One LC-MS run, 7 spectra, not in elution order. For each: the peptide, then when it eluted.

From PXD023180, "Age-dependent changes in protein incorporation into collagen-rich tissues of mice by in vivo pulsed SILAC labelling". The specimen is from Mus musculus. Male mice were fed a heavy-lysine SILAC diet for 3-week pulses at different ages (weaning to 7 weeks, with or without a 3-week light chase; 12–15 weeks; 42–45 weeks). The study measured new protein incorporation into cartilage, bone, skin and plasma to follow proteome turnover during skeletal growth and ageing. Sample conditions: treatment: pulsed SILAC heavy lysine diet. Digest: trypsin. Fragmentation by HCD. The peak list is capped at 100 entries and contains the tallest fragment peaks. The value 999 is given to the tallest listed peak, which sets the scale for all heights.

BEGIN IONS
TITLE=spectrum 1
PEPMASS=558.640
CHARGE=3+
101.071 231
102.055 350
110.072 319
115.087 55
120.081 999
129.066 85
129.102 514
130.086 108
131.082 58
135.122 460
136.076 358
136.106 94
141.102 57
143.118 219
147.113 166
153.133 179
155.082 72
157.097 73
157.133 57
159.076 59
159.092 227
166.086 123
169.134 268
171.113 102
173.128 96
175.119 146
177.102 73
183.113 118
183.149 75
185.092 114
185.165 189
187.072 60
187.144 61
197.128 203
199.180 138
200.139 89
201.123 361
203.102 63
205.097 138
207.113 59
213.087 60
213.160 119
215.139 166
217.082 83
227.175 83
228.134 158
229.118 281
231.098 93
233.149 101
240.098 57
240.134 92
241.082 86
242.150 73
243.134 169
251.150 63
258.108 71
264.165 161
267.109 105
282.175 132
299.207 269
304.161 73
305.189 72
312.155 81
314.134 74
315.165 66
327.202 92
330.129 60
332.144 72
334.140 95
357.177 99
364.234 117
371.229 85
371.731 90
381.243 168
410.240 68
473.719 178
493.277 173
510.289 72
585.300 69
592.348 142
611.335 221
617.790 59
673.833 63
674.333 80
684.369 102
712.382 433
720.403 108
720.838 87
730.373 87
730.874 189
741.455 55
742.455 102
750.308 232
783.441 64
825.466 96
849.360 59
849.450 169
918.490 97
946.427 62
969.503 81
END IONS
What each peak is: imm Q = 101.071; imm E = 102.055; imm H = 110.072; y(1)-H2O = 135.122; y(1)-NH3 = 136.106; y(1) = 153.133; a(2) = 199.180; b(2) = 227.175; y(2)-H2O = 264.165; y(2) = 282.175; b(3) = 364.234; y(3) = 381.243; b(4) = 493.277; y(4) = 510.289; b(5) = 592.348; y(5) = 611.335; y(6) = 712.382; b(6) = 720.403; y(7) = 825.466; b(7) = 849.450
ID: LLHEVQELTTEVEK[+6.0201]
P(correct): 0.99
Eluted at 45.2 min

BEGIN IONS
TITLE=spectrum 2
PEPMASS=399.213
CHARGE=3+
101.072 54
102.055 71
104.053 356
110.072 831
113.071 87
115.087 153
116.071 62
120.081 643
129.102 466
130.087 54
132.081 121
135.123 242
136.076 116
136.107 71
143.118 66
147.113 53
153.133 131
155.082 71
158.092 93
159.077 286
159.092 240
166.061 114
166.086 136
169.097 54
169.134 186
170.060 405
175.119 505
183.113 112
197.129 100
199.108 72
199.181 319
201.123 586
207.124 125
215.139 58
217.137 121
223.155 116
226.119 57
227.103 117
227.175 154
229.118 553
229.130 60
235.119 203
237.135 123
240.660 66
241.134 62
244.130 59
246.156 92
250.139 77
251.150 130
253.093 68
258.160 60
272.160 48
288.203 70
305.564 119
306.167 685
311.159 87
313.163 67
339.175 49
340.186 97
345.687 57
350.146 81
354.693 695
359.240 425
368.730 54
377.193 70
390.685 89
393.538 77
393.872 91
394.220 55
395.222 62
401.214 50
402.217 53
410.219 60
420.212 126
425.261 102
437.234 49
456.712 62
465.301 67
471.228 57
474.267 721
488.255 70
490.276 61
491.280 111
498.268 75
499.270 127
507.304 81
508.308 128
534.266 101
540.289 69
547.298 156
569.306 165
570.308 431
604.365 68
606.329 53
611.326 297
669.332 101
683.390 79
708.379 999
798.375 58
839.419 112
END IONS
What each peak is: imm M = 104.053; imm H = 110.072; y(1)-NH3 = 158.092; y(1) = 175.119; b(2)-H2O = 226.119; b(2)-NH3 = 227.103; y(2)-NH3 = 229.130; b(2) = 244.130; y(2) = 246.156; y(5)++ = 306.167; b(3)-NH3 = 340.186; y(6)-H2O++ = 345.687; internal-PHD = 350.146; y(6)++ = 354.693; y(3) = 359.240; parent-NH3+++ = 393.538; parent-NH3+++ M+1 = 393.872; y(7)++ = 420.212; b(4)-NH3 = 471.228; y(4) = 474.267; b(4) = 488.255; y(9)++ = 534.266; y(5) = 611.326; y(6) = 708.379; y(7) = 839.419
ID: KDLMPHDLAR
P(correct): 0.99
Eluted at 29.2 min

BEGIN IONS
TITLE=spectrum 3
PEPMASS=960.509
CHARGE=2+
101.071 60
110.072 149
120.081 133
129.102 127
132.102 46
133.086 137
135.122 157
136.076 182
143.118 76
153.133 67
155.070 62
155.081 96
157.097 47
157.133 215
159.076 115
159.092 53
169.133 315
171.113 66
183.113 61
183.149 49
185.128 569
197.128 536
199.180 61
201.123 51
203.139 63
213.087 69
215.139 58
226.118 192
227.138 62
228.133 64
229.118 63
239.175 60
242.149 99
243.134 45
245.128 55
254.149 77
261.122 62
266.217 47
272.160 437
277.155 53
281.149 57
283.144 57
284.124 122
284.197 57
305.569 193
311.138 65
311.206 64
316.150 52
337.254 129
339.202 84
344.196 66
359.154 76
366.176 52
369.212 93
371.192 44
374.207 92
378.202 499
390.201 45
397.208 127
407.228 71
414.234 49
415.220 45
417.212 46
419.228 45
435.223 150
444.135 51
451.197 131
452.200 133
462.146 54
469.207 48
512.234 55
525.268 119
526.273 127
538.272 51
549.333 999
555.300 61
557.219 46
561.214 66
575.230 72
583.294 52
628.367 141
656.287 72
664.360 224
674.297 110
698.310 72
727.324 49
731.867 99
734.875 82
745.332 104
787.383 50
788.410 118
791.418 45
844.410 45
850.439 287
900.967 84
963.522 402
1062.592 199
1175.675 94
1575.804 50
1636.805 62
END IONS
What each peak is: y(1)-H2O = 135.122; y(1) = 153.133; a(2) = 157.133; imm W = 159.092; b(2) = 185.128; internal-AVG = 228.133; y(2) = 266.217; internal-PDA = 284.124; b(3) = 284.197; internal-SDL = 316.150; y(3) = 337.254; internal-VGSD = 359.154; internal-PDAL = 397.208; internal-SDLV = 415.220; b(6)-H2O = 525.268; y(5) = 549.333; y(6) = 664.360; b(8)-H2O = 727.324; b(8) = 745.332; y(7) = 850.439; y(8) = 963.522; y(9) = 1062.592; y(10) = 1175.675; y(15) = 1636.805
ID: IAVGSDSDLVIWDPDALK[+6.0201]
P(correct): 0.99
Eluted at 63.9 min

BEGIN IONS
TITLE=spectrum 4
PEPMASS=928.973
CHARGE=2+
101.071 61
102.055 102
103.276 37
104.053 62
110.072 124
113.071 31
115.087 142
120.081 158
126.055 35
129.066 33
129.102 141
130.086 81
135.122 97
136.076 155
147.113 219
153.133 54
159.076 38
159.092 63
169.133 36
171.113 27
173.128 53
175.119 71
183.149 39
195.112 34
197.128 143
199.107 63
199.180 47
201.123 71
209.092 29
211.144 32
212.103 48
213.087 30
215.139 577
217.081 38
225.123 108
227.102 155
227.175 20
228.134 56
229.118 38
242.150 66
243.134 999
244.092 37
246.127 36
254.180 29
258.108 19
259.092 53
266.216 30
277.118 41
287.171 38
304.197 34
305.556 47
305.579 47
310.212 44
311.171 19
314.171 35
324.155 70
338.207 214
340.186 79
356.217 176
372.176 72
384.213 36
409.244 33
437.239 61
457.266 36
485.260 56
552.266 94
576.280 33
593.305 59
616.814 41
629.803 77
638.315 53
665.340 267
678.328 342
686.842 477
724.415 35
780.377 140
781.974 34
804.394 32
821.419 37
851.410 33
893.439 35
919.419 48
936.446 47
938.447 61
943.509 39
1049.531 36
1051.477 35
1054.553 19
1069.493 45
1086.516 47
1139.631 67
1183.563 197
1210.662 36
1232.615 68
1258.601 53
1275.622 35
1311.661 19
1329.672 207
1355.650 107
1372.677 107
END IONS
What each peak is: a(1) = 102.055; imm M = 104.053; y(1)-H2O = 129.102; y(1)-NH3 = 130.086; y(1) = 147.113; internal-AS = 159.076; internal-PP = 195.112; internal-EP-CO = 199.107; internal-IL-CO = 199.180; internal-ID-CO = 201.123; internal-EP-H2O = 209.092; a(2) = 215.139; b(2)-H2O = 225.123; internal-EP = 227.102; internal-IL = 227.175; internal-ID = 229.118; b(2) = 243.134; y(2)-NH3 = 287.171; y(2) = 304.197; internal-EPP = 324.155; b(3)-H2O = 338.207; internal-LEP = 340.186; b(3) = 356.217; internal-LEPP = 437.239; a(4) = 457.266; b(4) = 485.260; internal-PPEID = 552.266; y(5)-NH3 = 576.280; y(5) = 593.305; y(11)-NH3++ = 629.803; y(11)++ = 638.315; y(12)-NH3++ = 678.328; y(12)++ = 686.842; y(7)-NH3 = 804.394; y(7) = 821.419; y(8)-NH3 = 919.419; y(8) = 936.446; y(9) = 1049.531; y(11)-NH3 = 1258.601; y(11) = 1275.622; y(12)-NH3 = 1355.650; y(12) = 1372.677
ID: EILEPPEIDLDASMR[+0.9840]K
P(correct): 0.90
Eluted at 57.2 min

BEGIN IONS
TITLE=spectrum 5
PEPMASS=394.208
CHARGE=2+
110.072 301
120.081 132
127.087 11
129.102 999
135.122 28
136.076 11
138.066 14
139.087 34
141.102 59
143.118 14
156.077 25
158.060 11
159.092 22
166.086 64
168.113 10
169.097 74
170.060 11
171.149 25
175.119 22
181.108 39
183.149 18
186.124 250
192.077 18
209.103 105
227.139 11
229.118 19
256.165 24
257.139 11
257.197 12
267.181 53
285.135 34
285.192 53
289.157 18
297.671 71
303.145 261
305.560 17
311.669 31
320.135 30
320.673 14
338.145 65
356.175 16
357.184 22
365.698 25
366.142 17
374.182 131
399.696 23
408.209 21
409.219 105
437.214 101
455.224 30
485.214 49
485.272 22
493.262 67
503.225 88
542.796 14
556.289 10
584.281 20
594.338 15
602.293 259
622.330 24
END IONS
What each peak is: imm H = 110.072; imm F = 120.081; y(1) = 166.086; b(2)-H2O = 168.113; b(2)-NH3 = 169.097; internal-AH-CO = 181.108; b(2) = 186.124; internal-AH = 209.103; internal-VE = 229.118; a(3) = 257.197; b(3)-H2O = 267.181; y(2)-H2O = 285.135; b(3) = 285.192; y(2) = 303.145; b(6)++ = 311.669; internal-EAH-H2O = 320.135; internal-EAH = 338.145; y(6)-NH3++ = 357.184; y(6)++ = 365.698; y(3) = 374.182; internal-VEAH = 437.214; y(4)-H2O = 485.214; b(5) = 485.272; y(4) = 503.225; y(5)-H2O = 584.281; a(6) = 594.338; y(5) = 602.293; b(6) = 622.330
ID: GKVEAHF
P(correct): 0.99
Eluted at 24.8 min

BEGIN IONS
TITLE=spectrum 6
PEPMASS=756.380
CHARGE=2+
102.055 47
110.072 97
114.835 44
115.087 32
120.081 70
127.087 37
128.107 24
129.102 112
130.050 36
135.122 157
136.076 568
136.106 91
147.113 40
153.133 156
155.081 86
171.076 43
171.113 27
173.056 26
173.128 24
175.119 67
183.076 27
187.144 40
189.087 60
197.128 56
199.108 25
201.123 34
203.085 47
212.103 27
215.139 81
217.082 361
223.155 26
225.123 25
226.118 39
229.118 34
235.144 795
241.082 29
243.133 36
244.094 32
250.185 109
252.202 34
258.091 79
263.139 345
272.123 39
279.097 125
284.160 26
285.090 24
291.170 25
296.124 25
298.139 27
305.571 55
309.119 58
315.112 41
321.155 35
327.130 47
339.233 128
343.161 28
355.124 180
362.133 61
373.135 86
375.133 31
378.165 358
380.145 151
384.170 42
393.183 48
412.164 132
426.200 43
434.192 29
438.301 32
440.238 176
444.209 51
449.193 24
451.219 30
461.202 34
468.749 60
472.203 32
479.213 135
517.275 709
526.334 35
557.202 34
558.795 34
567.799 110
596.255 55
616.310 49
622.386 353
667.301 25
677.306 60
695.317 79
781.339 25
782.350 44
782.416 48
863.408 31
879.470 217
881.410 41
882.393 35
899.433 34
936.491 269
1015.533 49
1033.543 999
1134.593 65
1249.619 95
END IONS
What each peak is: internal-PG-CO = 127.087; y(1)-H2O = 135.122; imm Y = 136.076; y(1)-NH3 = 136.106; y(1) = 153.133; internal-PG = 155.081; internal-TP-CO = 171.113; internal-DT-CO = 189.087; internal-TP = 199.108; internal-DT = 217.082; a(2) = 235.144; y(2) = 252.202; internal-PC[+57.0215] = 258.091; b(2) = 263.139; internal-YD = 279.097; internal-PSV = 284.160; internal-GPC[+57.0215] = 315.112; y(3) = 339.233; internal-YDT-H2O = 362.133; b(3) = 378.165; internal-YDT = 380.145; internal-PGPC[+57.0215] = 412.164; y(4) = 438.301; y(8)++ = 440.238; a(4) = 451.219; b(4)-H2O = 461.202; y(9)++ = 468.749; b(4) = 479.213; y(10)++ = 517.275; y(11)-H2O++ = 558.795; y(11)++ = 567.799; y(12)-H2O++ = 616.310; y(6) = 622.386; y(7) = 782.416; y(8) = 879.470; y(9) = 936.491; y(10)-H2O = 1015.533; y(10) = 1033.543; y(11) = 1134.593; y(12) = 1249.619
ID: VYDTPGPC[+57.0215]PSVSVK[+6.0201]
P(correct): 0.99
Eluted at 36.7 min

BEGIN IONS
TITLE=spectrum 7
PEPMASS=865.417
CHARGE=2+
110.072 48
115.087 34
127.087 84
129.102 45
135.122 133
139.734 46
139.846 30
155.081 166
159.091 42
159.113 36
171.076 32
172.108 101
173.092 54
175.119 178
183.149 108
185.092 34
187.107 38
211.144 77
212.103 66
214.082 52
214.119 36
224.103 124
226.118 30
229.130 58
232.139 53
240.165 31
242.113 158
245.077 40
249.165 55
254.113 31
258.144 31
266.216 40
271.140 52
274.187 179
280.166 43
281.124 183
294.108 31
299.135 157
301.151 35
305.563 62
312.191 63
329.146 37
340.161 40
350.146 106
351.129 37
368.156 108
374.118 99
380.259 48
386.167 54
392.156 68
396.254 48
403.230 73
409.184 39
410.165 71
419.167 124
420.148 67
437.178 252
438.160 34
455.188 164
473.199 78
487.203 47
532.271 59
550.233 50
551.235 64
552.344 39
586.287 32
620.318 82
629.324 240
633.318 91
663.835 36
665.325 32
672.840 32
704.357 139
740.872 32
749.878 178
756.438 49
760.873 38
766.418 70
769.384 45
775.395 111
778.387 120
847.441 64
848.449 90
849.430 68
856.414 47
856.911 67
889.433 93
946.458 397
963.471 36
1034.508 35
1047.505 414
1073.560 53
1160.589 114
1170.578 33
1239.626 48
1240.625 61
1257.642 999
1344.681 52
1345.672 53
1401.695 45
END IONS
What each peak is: internal-GP-CO = 127.087; internal-GP = 155.081; internal-AT = 173.092; y(1) = 175.119; internal-PL-CO = 183.149; internal-SP = 185.092; internal-PL = 211.144; internal-GPG = 212.103; b(3)-H2O = 214.082; internal-SGP-H2O = 224.103; internal-SGP = 242.113; y(2) = 274.187; internal-SGPG = 299.135; a(4) = 301.151; internal-PLT = 312.191; b(4) = 329.146; b(5)-H2O = 368.156; b(5) = 386.167; y(3) = 403.230; b(6)-H2O = 455.188; b(6) = 473.199; y(4) = 532.271; y(12)-H2O++ = 620.318; y(12)++ = 629.324; y(5) = 633.318; y(13)-H2O++ = 663.835; b(8)-H2O = 665.325; y(13)++ = 672.840; y(6) = 704.357; y(15)-H2O++ = 740.872; y(15)++ = 749.878; y(16)-H2O++ = 769.384; y(7) = 775.395; y(16)++ = 778.387; parent-H2O++ = 856.414; parent-NH3++ = 856.911; y(8) = 889.433; y(9) = 946.458; y(10) = 1047.505; y(11) = 1160.589; y(12)-H2O = 1239.626; y(12)-NH3 = 1240.625; y(12) = 1257.642; y(13) = 1344.681; y(13) M+1 = 1345.672; y(14) = 1401.695
ID: SSGPGSPLTGNAATEEVR
P(correct): 0.99
Eluted at 35.5 min